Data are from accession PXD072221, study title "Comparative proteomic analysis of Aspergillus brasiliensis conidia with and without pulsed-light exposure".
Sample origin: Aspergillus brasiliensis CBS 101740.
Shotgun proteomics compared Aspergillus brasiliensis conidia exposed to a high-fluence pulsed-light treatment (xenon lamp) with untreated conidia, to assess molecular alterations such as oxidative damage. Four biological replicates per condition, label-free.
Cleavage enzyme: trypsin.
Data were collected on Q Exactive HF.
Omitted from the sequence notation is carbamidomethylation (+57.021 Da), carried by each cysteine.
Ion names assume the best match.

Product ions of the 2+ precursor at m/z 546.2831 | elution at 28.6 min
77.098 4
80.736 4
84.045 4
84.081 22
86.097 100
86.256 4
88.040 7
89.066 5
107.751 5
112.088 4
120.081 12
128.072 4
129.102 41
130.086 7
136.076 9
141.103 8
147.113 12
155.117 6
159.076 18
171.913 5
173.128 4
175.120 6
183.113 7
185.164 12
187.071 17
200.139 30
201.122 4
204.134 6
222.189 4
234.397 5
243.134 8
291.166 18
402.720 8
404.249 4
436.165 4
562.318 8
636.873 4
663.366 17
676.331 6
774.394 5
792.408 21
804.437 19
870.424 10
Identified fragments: y1 +K at 147.11, y2 +G at 204.13, y3 +S at 291.17, y4 +I at 404.25, y6 +SA at 562.32, y7 +T at 663.37, y8 +E at 792.41, b2 +DA at 187.07, y1-H2O at 129.10, y1-NH3 at 130.09, y8-H2O at 774.39, b9-H2O at 870.42, a1 at 88.04, a2 at 159.08, internal IS-CO at 173.13, internal IS-H2O at 183.11, internal IS at 201.12, internal IE at 243.13, E-H2O immonium at 84.05, K-NH3 immonium at 84.08, L/I immonium at 86.10
Proposed sequence: DAIETSAISGK
Certainty: near certain
Other contenders: n/a
Molecular formula: C45H78N12O19 | Calculated mass: 1090.5506 Da | Precursor error: +0.9 ppm | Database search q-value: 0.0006 | From protein: Clathrin heavy chain (ASPBRDRAFT_75887, A0A1L9UI58) | Organism: Aspergillus brasiliensis | Measured neutral mass: 1090.552 Da | Order not fixed by the main ion series: D1-A2, S6-A7